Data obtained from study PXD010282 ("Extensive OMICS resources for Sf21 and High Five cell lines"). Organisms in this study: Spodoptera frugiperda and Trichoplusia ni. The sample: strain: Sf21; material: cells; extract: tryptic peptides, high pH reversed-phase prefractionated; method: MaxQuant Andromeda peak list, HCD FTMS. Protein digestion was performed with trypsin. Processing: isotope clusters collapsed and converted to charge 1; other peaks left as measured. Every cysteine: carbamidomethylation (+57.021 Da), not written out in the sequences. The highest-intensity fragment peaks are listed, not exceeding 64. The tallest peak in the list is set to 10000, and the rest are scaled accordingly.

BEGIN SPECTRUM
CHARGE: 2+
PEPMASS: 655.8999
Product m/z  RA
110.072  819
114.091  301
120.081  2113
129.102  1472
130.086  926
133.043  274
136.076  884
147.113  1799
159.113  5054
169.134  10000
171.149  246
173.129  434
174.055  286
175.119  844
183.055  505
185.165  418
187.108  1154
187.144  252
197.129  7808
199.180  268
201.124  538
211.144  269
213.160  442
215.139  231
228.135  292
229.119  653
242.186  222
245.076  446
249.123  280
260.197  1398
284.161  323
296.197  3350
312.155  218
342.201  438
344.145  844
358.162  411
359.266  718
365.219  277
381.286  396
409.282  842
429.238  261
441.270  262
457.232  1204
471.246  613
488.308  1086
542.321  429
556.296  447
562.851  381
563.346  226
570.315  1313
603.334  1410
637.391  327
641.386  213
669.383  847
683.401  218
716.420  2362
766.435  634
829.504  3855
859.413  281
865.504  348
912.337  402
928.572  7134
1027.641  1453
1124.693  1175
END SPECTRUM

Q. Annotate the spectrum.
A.
* 129.102 = y(1)-H2O
* 130.086 = y(1)-NH3
* 147.113 = y(1)
* 159.113 = a(2)
* 169.134 = internal VP-CO
* 185.165 = internal VL-CO
* 187.108 = b(2)
* 197.129 = internal VP
* 201.124 = internal LD-CO
* 213.160 = internal VL
* 229.119 = internal LD
* 242.186 = y(2)-H2O
* 245.076 = internal DE
* 260.197 = y(2)
* 284.161 = b(3)
* 296.197 = internal VPV
* 342.201 = internal LLD
* 344.145 = internal DEV
* 358.162 = internal LDE
* 359.266 = y(3)
* 365.219 = b(4)-H2O
* 409.282 = internal PVVL
* 441.270 = internal VLLD
* 457.232 = internal LDEV
* 471.246 = internal LLDE
* 488.308 = y(4)
* 562.851 = y(10)^2
* 603.334 = y(5)
* 637.391 = internal PVVLLD
* 716.420 = y(6)
* 829.504 = y(7)
* 928.572 = y(8)
* 1027.641 = y(9)
* 1124.693 = y(10)

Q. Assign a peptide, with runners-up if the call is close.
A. SVPVVLLDEVLK
Certainty: 99%

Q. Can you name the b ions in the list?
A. b2 and b3.

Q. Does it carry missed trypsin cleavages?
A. It has none.

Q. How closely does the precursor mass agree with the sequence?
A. Theoretical m/z 655.9001; mass error -0.3 ppm.

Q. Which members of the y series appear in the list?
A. y1, y2, y3, y4, y5, y6, y7, y8, y9 and y10.